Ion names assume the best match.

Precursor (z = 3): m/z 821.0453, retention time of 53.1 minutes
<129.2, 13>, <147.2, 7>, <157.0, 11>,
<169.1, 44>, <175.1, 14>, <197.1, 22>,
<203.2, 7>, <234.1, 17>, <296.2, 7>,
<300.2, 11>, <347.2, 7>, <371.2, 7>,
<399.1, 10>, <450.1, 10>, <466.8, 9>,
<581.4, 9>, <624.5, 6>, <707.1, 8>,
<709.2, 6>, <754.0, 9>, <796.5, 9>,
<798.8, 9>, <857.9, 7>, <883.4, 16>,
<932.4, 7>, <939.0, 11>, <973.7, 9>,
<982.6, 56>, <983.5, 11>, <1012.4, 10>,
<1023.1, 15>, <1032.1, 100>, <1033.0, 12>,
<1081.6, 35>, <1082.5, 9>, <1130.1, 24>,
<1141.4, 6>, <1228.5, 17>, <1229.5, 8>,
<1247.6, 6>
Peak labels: y1 +K (147.2); y2 +S (234.1); y3 +L (347.2); y4 +C (450.1); y5 +M (581.4); y6 +Q (709.2); y7 +S (796.5); y8 +S (883.4); y9 +E (1012.4); y10 +E (1141.4); y11 +S (1228.5); y16^2+ (939.0); y17^2+ +S (982.6); y18^2+ +V (1032.1); y19^2+ +V (1081.6); y20^2+ +P (1130.1); y20^3+ (754.0); b2 +SD (203.2); b3 +P (300.2); b4 +V (399.1); y1-18 (129.2); y18-18^2+ (1023.1); a2 (175.1); a4 (371.2); y11 M+1 (1229.5)
Proposed sequence: SDPVVSYRETVSEESSQMCLSK
Reliability: 99%
Lower-ranked matches: -
Monoisotopic mass: 2460.1149 Da
Backbone bonds with an ion: 16 of 21
Order taken from the database: S1-D2, Y7-V11

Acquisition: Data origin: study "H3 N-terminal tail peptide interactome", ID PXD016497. Taxon: Xenopus laevis. Sample details: material: egg extract; extract: biotinylated H3.3 N-terminal tail peptide pull-down, streptavidin beads. Proteins were digested with trypsin. Recorded with HCD fragmentation (instrument: Orbitrap Fusion). The fragment scans are low resolution (about ±0.5 m/z).